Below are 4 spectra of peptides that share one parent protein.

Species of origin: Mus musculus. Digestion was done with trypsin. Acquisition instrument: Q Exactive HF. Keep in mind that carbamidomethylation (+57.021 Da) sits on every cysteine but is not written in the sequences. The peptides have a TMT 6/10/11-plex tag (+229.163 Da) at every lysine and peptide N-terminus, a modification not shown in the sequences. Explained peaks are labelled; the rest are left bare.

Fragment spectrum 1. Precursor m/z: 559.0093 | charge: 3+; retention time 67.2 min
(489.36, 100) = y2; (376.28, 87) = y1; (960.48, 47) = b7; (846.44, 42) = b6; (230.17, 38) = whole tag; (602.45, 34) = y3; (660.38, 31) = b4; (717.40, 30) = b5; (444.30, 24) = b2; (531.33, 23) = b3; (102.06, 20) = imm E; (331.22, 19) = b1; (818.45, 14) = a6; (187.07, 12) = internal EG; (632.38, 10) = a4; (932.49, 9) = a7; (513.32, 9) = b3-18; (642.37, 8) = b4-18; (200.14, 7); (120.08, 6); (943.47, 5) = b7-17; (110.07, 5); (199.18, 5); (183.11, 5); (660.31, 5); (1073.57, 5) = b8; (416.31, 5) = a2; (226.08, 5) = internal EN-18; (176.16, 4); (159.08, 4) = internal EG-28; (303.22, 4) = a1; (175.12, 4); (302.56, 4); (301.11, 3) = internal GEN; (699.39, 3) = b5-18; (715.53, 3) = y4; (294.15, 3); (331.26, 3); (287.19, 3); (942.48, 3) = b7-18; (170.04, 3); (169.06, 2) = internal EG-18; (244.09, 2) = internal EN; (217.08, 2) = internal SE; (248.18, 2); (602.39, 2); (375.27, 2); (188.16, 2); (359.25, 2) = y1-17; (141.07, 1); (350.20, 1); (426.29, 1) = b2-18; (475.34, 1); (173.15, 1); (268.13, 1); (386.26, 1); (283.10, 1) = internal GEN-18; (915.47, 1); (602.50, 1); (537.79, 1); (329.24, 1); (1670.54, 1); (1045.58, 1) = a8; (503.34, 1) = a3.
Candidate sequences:
1) TISEGENLLLK [99%]

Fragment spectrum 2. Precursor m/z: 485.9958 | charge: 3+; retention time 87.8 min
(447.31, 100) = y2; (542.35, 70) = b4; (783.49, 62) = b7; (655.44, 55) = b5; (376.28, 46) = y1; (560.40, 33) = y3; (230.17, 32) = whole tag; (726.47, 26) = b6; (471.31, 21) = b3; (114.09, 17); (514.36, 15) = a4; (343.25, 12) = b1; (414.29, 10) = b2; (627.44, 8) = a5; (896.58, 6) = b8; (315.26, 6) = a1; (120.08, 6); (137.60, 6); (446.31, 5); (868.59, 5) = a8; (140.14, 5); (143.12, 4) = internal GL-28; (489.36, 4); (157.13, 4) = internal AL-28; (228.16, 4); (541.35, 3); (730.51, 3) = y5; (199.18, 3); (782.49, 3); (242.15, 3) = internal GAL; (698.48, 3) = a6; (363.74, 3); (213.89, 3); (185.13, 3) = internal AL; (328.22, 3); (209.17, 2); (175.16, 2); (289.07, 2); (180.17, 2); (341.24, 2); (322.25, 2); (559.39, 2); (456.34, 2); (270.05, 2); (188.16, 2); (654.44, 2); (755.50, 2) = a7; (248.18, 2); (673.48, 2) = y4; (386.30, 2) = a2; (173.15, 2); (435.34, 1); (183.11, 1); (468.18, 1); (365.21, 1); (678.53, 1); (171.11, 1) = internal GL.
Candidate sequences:
1) LAGALAGLIAK [99%]

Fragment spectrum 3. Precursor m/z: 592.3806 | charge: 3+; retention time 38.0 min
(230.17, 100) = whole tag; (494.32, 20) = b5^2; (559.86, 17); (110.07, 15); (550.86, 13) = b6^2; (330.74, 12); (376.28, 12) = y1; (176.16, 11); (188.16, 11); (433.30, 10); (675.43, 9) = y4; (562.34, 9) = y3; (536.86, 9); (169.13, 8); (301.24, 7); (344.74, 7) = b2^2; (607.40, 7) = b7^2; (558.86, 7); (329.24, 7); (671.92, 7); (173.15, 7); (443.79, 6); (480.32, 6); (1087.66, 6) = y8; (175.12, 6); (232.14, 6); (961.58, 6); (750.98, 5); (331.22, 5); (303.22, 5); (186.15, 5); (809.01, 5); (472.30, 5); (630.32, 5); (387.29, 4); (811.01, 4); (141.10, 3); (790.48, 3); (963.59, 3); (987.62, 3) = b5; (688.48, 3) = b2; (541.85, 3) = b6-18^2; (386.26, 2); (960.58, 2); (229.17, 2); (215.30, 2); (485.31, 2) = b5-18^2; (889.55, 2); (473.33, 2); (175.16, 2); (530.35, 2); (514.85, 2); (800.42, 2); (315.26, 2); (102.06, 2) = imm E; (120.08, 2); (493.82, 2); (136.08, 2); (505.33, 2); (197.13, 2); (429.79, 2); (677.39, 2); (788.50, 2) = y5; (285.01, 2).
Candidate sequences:
1) KTAEVLLDAK [98%]

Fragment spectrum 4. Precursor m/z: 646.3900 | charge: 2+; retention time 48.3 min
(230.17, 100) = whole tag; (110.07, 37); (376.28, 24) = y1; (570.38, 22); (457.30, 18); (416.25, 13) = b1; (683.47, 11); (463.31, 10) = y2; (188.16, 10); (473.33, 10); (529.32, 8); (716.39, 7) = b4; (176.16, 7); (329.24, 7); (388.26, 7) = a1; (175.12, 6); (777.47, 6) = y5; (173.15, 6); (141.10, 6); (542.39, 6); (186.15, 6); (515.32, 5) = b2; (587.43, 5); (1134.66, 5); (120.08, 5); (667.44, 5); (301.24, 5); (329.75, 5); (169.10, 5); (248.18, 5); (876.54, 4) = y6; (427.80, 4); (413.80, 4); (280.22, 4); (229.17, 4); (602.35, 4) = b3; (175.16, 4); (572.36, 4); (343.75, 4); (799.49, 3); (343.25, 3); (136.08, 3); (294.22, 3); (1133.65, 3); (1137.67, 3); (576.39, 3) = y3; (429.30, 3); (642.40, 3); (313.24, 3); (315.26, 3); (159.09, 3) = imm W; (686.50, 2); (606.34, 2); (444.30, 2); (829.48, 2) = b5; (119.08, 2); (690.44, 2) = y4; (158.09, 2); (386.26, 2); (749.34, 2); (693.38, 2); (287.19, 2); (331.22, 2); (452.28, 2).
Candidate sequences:
1) WVSNISK [90%]

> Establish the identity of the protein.
Dystonin (Dst, Q91ZU6).